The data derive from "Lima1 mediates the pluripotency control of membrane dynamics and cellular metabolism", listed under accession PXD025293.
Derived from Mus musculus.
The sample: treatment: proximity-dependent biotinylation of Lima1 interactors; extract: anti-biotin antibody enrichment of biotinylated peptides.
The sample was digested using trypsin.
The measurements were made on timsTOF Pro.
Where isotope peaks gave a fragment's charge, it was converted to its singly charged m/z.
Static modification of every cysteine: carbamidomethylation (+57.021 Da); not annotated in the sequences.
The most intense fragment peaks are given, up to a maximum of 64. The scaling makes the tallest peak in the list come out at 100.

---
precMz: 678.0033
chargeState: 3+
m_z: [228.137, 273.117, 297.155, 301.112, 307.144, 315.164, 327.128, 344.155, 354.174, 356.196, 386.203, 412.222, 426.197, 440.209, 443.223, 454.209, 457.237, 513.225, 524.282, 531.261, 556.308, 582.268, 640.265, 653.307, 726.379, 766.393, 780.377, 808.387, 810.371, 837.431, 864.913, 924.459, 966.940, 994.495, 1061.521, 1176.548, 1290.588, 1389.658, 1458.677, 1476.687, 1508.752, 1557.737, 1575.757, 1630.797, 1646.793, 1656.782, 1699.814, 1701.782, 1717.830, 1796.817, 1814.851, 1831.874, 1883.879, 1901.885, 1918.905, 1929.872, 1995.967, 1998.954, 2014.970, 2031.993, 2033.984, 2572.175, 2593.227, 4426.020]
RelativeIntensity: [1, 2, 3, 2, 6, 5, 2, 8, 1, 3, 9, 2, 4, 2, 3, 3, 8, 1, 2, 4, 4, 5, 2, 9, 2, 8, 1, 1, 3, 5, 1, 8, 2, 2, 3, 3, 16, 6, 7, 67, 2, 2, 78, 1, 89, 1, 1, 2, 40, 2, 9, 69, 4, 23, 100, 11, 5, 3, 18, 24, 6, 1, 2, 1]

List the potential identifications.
{"ISNAAVSVNDHSALAQFCK": "secure"}

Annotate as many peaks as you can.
[(307.14, "y2"), (454.21, "y3"), (582.27, "y4"), (653.31, "y5"), (766.39, "y6"), (837.43, "y7"), (924.46, "y8"), (1061.52, "y9"), (531.26, "y9^2"), (1176.55, "y10"), (1290.59, "y11"), (1389.66, "y12"), (1476.69, "y13"), (1575.76, "y14"), (1646.79, "y15"), (1717.83, "y16"), (1831.87, "y17"), (1918.91, "y18"), (315.16, "b3"), (386.20, "b4"), (457.24, "b5"), (556.31, "b6"), (1458.68, "y13-18"), (1557.74, "y14-18"), (1699.81, "y16-18"), (1814.85, "y17-17"), (1901.89, "y18-17"), (297.16, "b3-18"), (440.21, "b5-17"), (2031.99, "precursor"), (273.12, "internal SNA"), (344.16, "internal SNAA")]